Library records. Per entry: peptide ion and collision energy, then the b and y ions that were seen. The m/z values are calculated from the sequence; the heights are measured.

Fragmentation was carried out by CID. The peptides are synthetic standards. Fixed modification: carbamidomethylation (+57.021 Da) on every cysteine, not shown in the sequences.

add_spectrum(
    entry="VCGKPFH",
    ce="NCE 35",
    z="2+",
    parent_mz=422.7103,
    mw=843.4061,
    mz=np.array([156.077, 260.106, 303.145, 317.128, 345.176, 373.176, 400.198, 445.223, 528.293, 585.314, 689.344, 745.345]),
    intensity=np.array([14, 31, 1, 3, 5, 96, 21, 3, 3, 100, 17, 10]),
    annotation=["y1", "b2", "y2", "b3", "b6^2", "y6^2", "y3", "b4", "y4", "y5", "b6", "y6"]
)

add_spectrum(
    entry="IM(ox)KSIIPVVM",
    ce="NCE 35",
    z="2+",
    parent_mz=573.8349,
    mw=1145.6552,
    mz=np.array([249.127, 261.127, 389.222, 400.241, 443.775, 445.248, 449.775, 476.254, 499.309, 517.293, 558.332, 589.338, 702.422, 758.448, 799.475, 886.543, 898.543, 997.611]),
    intensity=np.array([15, 3, 1, 1, 5, 71, 16, 3, 100, 1, 7, 6, 91, 1, 1, 10, 32, 9]),
    annotation=["y2", "b2", "b3", "b7^2", "y8^2", "y4", "b8^2", "b4", "b9^2", "y9^2", "y5", "b5", "b6", "y7", "b7", "y8", "b8", "b9"]
)

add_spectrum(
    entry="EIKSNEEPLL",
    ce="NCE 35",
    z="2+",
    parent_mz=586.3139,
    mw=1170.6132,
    mz=np.array([243.134, 245.186, 342.239, 371.229, 415.698, 458.261, 464.225, 465.251, 471.281, 520.767, 521.793, 572.304, 600.324, 701.346, 714.367, 801.399, 830.389, 927.442, 929.494, 1040.526, 1042.578]),
    intensity=np.array([6, 9, 92, 4, 1, 6, 19, 6, 26, 100, 26, 5, 2, 12, 2, 14, 47, 3, 14, 8, 3]),
    annotation=["b2", "y2", "y3", "b3", "b7^2", "b4", "b8^2", "y8^2", "y4", "b9^2", "y9^2", "b5", "y5", "b6", "y6", "y7", "b7", "b8", "y8", "b9", "y9"]
)

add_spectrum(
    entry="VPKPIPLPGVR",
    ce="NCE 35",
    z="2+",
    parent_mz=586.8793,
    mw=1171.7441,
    mz=np.array([197.128, 325.223, 424.771, 428.262, 488.819, 535.360, 537.345, 638.398, 745.497, 751.482, 848.535, 976.630, 998.640]),
    intensity=np.array([3, 16, 3, 4, 100, 9, 13, 34, 3, 5, 94, 10, 1]),
    annotation=["b2", "b3", "y8^2", "y4", "y9^2", "b5", "y10^2", "y6", "b7", "y7", "y8", "y9", "b10"]
)